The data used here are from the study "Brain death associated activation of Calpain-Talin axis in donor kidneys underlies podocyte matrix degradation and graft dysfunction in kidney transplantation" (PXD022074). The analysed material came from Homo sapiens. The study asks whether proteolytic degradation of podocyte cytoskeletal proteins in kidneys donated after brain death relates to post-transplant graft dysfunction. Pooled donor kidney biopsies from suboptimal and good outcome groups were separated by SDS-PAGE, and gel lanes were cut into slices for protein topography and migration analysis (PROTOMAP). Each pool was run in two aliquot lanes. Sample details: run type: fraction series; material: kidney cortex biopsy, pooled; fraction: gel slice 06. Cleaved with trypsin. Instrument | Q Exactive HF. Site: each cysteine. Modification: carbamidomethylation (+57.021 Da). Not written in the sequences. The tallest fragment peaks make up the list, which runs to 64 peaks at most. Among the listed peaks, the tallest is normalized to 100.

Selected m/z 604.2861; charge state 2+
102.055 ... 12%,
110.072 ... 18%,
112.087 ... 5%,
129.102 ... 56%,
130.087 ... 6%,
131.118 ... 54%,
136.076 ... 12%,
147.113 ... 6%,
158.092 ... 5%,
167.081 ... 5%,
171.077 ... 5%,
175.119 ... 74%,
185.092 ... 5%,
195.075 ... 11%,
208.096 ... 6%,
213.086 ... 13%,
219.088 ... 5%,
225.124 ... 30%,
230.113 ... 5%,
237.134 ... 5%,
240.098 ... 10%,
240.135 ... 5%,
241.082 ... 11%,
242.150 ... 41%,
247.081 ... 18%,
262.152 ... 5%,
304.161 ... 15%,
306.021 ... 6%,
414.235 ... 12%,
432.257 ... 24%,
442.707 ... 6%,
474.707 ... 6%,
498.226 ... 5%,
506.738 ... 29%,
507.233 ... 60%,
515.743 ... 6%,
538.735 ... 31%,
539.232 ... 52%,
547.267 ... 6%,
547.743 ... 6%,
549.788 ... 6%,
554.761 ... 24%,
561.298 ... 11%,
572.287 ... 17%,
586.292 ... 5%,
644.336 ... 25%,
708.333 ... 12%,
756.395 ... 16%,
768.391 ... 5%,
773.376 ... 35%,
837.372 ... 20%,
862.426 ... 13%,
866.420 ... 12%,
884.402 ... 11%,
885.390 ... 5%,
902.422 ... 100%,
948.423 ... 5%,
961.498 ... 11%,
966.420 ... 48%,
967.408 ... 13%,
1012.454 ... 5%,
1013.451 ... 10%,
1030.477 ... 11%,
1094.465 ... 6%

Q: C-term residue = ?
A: That is arginine (R).

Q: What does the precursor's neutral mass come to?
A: The calculation (m/z − 1.00728) × 2 returns 1206.558 Da.

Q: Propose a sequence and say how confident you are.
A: IQEEM(+15.99)EKER, almost certain, 99%

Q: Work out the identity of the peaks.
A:
E immonium	102.055
R-NH3 immonium	112.087
y1-NH3	158.092
y1	175.119
b2-NH3	225.124
b2	242.150
y2	304.161
y3	432.257
y7-H2O++	474.707
y8-CH4SO++	515.743
y8-H2O++	538.735
y8-NH3++	539.232
y8++	547.743
y4	561.298
prec-CH4SO++	572.287
y5-CH4SO	644.336
y5	708.333
y6-CH4SO	773.376
y6	837.372
y7-CH4SO	902.422
y7	966.420
y8-CH4SO	1030.477